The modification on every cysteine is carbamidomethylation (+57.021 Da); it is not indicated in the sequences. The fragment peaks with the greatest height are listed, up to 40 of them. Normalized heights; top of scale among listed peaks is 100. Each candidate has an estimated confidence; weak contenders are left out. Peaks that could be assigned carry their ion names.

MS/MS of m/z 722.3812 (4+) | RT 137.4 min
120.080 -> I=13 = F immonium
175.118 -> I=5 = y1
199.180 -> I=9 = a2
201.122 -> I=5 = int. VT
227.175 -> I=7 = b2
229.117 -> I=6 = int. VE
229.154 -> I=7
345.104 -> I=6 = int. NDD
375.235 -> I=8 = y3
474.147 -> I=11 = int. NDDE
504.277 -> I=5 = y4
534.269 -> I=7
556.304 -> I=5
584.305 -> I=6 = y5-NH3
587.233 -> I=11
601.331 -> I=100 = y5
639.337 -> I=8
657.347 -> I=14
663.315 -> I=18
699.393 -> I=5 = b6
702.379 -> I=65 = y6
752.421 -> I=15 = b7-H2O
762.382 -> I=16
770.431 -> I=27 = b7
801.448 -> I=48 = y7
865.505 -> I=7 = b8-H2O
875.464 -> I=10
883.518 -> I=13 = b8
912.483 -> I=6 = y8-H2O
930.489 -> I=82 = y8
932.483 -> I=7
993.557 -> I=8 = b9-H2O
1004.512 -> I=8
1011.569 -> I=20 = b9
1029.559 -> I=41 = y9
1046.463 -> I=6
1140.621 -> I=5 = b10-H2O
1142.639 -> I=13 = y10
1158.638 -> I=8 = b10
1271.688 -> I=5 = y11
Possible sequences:
#1 ILTLEEALQFINDDELVEVTPESIR (99%)
Mods: none
Molecular formula: C128H208N30O45
Mass error: +1.6 ppm
Bond coverage: 16 of 24
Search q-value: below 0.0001
Neutral mass: 2885.496 Da
Residues the ladder does not order: T3-E6, I11-D14, S23-I24

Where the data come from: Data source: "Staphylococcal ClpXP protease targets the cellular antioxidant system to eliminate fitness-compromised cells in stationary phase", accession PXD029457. Sample from Staphylococcus aureus. The peptides come from proteins digested with trypsin. Instrument of acquisition: Orbitrap Fusion Lumos.